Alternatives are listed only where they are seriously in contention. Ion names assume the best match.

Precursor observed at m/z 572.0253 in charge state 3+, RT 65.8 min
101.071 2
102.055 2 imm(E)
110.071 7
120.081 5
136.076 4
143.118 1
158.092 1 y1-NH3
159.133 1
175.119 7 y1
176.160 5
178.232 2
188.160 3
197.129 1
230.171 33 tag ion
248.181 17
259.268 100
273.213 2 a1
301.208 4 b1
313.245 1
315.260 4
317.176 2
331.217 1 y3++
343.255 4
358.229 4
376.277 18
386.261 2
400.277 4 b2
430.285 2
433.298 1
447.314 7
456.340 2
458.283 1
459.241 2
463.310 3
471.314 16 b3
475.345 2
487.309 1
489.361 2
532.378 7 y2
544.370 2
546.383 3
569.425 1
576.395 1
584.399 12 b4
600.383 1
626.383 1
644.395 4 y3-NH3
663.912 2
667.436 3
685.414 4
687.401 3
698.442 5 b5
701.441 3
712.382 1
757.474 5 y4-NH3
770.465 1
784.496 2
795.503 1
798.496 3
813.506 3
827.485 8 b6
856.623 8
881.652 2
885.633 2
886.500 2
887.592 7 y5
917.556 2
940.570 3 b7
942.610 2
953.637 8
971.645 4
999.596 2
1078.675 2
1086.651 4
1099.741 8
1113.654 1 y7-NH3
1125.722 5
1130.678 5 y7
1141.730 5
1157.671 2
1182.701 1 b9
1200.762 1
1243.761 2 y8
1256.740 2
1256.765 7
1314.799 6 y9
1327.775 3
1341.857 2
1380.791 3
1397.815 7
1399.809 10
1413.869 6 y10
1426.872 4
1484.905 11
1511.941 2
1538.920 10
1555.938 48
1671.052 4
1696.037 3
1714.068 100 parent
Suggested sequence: [TMT6plex]-AVAINELIEK[TMT6plex]R
How sure: 0.99
Competing matches: nothing close
Calculated mass: 1713.0554 Da
Mass error: -0.8 ppm
Matched intensity: 37%
Protein: Octanoyltransferase LipM (lipM, P54511)
Position in protein: 216-226
Precursor neutral mass: 1713.054 Da
Order not shown by the fragments: none

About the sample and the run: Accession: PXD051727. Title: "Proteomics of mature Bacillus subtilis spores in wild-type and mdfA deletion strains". The material is from Bacillus subtilis PY79. The sample: strain: PY79; material: mature spores; extract: high pH reversed-phase peptide fraction; fraction: 6. Proteins were cut into peptides with trypsin. The mass spectrometer was Orbitrap Fusion.